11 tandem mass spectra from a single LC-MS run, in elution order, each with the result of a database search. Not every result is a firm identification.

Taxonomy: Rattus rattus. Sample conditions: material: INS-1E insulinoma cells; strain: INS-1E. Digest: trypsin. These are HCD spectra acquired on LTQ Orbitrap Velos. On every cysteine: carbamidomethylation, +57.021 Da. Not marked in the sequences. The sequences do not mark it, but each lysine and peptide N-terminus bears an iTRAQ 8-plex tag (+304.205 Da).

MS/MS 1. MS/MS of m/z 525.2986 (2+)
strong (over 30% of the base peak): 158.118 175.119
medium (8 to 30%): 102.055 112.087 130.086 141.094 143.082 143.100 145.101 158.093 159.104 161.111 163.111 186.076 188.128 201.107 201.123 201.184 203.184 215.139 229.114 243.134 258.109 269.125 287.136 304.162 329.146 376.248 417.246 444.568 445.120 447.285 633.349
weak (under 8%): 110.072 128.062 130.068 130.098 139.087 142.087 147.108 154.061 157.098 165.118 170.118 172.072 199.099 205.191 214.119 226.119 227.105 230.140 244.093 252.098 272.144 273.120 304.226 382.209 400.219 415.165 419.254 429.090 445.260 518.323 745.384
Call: AAADLER, probability 90%
Theoretical neutral mass: 1048.5820 Da
Backbone bonds with an ion: 6 of 6
Measured neutral mass: 1048.583 Da
Residues whose order the peaks leave open: none
Peak identities: 102.055: immonium E, 112.087: immonium R-NH3, 158.093: y1-NH3, 175.119: y1, 258.109: internal-AAD, 287.136: y2-NH3, 304.162: y2, 376.248: b1, 400.219: y3-NH3, 417.246: y3, 447.285: b2, 518.323: b3, 633.349: b4

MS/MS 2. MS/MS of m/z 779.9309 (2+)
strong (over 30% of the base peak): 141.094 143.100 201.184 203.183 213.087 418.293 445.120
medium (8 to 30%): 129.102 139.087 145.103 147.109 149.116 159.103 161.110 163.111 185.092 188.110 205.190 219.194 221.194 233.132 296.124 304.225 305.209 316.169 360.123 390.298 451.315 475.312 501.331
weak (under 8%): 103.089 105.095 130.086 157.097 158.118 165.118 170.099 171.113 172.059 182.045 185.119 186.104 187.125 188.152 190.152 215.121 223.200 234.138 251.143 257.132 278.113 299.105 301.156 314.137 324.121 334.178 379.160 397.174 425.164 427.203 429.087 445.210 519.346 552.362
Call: unknown
Measured neutral mass: 1557.847 Da

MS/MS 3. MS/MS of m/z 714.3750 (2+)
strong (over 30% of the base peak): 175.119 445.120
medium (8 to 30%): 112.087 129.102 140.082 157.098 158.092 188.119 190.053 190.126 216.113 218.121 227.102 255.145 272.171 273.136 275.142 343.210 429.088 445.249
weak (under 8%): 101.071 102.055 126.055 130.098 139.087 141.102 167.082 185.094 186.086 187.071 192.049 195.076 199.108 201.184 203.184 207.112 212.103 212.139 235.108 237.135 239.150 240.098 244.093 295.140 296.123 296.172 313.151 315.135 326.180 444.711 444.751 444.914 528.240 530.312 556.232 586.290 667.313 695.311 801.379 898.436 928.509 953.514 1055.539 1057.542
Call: unidentified
Measured neutral mass: 1426.735 Da

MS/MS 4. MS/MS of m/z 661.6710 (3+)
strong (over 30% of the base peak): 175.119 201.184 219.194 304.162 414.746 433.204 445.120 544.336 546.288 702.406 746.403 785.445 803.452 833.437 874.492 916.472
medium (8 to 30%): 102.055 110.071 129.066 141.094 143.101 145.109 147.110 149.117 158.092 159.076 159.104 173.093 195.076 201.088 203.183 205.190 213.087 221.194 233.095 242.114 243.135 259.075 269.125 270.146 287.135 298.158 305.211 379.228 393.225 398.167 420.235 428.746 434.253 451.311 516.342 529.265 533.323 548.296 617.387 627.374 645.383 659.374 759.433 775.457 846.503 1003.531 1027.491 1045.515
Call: no confident match
Measured neutral mass: 1981.991 Da

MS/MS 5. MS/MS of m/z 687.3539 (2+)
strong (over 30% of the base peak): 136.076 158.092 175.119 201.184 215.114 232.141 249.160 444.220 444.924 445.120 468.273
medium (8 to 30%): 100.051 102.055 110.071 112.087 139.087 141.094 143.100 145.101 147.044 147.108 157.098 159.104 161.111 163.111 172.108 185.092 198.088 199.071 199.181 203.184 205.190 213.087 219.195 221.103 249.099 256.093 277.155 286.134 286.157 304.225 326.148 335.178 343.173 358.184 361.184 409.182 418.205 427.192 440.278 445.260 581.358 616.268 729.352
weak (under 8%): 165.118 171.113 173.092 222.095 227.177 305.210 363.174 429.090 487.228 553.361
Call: not identified
Measured neutral mass: 1372.693 Da

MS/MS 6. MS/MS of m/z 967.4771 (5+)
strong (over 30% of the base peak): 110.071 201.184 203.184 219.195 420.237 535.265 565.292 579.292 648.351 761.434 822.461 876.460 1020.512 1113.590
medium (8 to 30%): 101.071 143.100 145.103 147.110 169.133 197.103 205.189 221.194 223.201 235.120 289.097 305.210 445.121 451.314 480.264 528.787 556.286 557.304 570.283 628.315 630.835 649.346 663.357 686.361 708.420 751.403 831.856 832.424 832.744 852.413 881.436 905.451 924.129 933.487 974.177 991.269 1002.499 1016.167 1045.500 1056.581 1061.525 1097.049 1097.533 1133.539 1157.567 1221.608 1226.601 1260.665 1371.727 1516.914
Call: DDILNGSHPVSFDKACEFAGFQCQIQFGPHNEQK, probability 90%
Theoretical neutral mass: 4832.3843 Da
Backbone bonds with an ion: 15 of 33
Measured neutral mass: 4832.349 Da
Residues whose order the peaks leave open: N5-H8, P9-F18, G20-Q24, I25-Q26, E32-Q33
Peak identities: 101.071: immonium Q, 110.071: immonium H, 235.120: internal-HP, 289.097: internal-QC, 305.210: cleaved tag, 420.237: b1, 451.314: y1, 480.264: y5++, 528.787: y6++, 535.265: b2, 557.304: y7++, 570.283: b8-NH3++, 630.835: y8++, 648.351: b3, 649.346: b3 M+1, 686.361: y9-NH3++, 708.420: y3, 751.403: y10++, 761.434: b4, 822.461: y4, 1002.499: b7-NH3, 1056.581: y6, 1061.525: y15++, 1097.049: y16++, 1097.533: y16++ M+1, 1113.590: y7, 1226.601: y26+++, 1260.665: y8

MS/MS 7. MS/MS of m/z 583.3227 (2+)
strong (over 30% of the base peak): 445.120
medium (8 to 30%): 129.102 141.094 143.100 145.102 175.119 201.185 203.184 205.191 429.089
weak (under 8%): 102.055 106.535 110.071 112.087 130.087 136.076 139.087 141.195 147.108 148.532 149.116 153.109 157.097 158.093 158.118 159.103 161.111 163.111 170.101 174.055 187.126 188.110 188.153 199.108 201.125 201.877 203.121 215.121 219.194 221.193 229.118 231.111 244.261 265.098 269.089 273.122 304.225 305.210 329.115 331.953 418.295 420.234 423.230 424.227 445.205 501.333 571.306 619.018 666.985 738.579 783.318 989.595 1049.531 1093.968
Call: unassigned
Measured neutral mass: 1164.631 Da

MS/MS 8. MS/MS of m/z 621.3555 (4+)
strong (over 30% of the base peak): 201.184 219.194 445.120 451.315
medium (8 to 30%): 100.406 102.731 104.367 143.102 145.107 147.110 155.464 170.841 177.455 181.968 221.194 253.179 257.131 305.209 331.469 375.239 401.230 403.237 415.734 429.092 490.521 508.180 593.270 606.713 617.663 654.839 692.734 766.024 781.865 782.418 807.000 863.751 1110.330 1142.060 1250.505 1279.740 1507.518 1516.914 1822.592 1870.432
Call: unassigned
Measured neutral mass: 2481.393 Da

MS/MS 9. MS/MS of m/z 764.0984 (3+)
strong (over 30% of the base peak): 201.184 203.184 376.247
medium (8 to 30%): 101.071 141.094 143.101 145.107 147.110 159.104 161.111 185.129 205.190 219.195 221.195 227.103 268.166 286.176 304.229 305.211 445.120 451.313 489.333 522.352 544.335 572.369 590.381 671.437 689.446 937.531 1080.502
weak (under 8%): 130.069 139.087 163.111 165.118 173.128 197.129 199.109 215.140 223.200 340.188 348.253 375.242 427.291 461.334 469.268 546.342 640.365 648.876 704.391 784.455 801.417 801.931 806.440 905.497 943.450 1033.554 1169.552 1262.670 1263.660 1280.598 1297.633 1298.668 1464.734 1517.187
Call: none found
Measured neutral mass: 2289.273 Da

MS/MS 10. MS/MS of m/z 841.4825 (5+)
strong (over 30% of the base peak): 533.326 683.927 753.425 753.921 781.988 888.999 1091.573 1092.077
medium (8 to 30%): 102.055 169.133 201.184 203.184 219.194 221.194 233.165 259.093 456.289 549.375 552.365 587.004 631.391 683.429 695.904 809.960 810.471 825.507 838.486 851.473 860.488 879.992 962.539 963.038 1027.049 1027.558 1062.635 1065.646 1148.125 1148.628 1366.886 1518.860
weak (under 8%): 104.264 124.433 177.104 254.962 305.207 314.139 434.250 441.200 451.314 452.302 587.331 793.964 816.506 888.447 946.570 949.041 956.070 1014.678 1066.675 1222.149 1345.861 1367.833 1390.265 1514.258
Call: unassigned
Measured neutral mass: 4202.376 Da

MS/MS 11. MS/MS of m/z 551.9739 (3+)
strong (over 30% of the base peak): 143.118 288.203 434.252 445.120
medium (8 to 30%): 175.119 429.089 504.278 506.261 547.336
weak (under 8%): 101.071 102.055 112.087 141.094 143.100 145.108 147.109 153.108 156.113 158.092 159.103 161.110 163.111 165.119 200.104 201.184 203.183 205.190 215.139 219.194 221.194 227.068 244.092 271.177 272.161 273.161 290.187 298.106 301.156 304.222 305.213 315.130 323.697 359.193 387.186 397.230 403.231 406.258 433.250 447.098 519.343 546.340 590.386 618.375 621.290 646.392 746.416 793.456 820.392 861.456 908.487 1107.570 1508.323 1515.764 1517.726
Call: not identified
Measured neutral mass: 1652.900 Da